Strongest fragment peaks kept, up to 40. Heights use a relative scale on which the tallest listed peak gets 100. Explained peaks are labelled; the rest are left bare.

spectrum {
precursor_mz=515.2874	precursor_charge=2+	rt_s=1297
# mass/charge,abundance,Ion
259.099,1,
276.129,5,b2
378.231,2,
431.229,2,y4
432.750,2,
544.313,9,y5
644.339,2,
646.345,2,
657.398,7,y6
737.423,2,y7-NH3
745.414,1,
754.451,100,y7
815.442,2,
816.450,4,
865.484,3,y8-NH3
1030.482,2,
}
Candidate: FQPIINAAR (99%)
Elemental formula: C47H76N14O12
Theoretical neutral mass: 1028.5767 Da
Error: -16.0 ppm
Matched intensity: 89%
Bonds covered: 4 of 8
Taxon: Periconia digitata
Specificity: one end was not made by the enzyme

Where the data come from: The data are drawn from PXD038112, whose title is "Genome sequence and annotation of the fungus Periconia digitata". The sample under study is from Periconia digitata. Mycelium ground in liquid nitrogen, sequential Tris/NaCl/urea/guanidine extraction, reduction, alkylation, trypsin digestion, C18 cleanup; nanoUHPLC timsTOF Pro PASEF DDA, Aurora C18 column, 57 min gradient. Recorded for this sample: strain: Y3 (CNCM I-4278); material: mycelium. Protein cleavage by trypsin. Instrument for these spectra: timsTOF Pro.